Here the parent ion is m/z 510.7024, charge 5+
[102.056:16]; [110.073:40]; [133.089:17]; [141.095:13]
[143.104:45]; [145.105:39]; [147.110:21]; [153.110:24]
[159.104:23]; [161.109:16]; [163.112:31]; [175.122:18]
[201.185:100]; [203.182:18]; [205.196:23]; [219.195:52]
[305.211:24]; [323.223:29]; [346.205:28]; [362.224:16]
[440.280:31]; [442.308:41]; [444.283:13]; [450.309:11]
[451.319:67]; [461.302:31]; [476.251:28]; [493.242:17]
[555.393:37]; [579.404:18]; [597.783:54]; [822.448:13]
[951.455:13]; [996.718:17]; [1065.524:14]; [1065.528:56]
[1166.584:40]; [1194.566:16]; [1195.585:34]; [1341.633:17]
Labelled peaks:
y1 +K(itraq8) 451.319
y2²⁺ +K(itraq8) 442.308
y3 +I 996.718
y4²⁺ +L 555.393
b3²⁺ +(itraq8)-RTE 346.205
b4 +M 822.448
b5²⁺ +E 476.251
b6 +N 1065.528
b7 +E 1194.566
b7²⁺ 597.783
b8 +F 1341.633
imm. E 102.056
whole tag 305.211
Candidates, best first: {"(itraq8)-RTEMENEFVLIK(itraq8)K(itraq8)": "high"}
PTMs: an iTRAQ 8-plex tag on the N-terminus, an iTRAQ 8-plex tag on K12 and an iTRAQ 8-plex tag on K13 | Precursor error: -2.3 ppm | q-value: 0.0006 | Protein's organism: Homo sapiens | Neutral mass: 2548.476 Da | Stretches of unproven order: R1-E3

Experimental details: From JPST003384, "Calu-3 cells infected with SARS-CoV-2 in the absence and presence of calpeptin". The biological source of the sample is Homo sapiens. Recorded for this sample: strain: Calu-3; material: cells. Digested with trypsin. The instrument was TripleTOF 5600.